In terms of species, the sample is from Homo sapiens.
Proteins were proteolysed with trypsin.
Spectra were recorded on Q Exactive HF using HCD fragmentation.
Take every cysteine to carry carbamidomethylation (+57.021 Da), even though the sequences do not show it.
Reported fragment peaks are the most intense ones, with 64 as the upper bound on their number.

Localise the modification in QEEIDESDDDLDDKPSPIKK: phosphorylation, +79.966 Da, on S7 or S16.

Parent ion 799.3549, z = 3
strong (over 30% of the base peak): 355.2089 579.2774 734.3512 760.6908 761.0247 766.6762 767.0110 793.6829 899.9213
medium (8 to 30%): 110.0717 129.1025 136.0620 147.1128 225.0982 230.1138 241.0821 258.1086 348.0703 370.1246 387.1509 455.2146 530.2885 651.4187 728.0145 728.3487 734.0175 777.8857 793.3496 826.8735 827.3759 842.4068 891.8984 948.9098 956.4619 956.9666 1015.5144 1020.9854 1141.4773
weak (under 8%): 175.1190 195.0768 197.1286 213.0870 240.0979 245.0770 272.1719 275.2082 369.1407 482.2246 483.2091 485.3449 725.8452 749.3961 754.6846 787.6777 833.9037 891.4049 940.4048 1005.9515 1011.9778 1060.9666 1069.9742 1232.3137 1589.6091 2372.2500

ion(s): y12 2+ at 725.8452 and y6 at 749.3961 | fits: S16 | does not fit: S7. So it is S16: QEEIDESDDDLDDKPS[Phospho]PIKK.

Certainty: 99%
Peak assignments:
129.1025  y1-H2O
147.1128  y1
230.1138  a2
240.0979  b2-H2O
241.0821  b2-NH3
258.1086  b2
275.2082  y2
369.1407  b3-H2O
370.1246  b3-NH3
387.1509  b3
482.2246  b4-H2O
483.2091  b4-NH3
485.3449  y4
651.4187  y6-H3PO4
725.8452  y12 2+
749.3961  y6
777.8857  y14-H3PO4 2+
793.3496  prec-H2O 3+
793.6829  prec-NH3 3+
826.8735  y14 2+
827.3759  y14 2+ 13C
842.4068  y15-H3PO4 2+
899.9213  y16-H3PO4 2+
940.4048  y16-NH3 2+
948.9098  y16 2+
956.4619  y17-H3PO4 2+
956.9666  y17-H3PO4 2+ 13C
1020.9854  y18-H3PO4 2+
1060.9666  y18-H2O 2+
1069.9742  y18 2+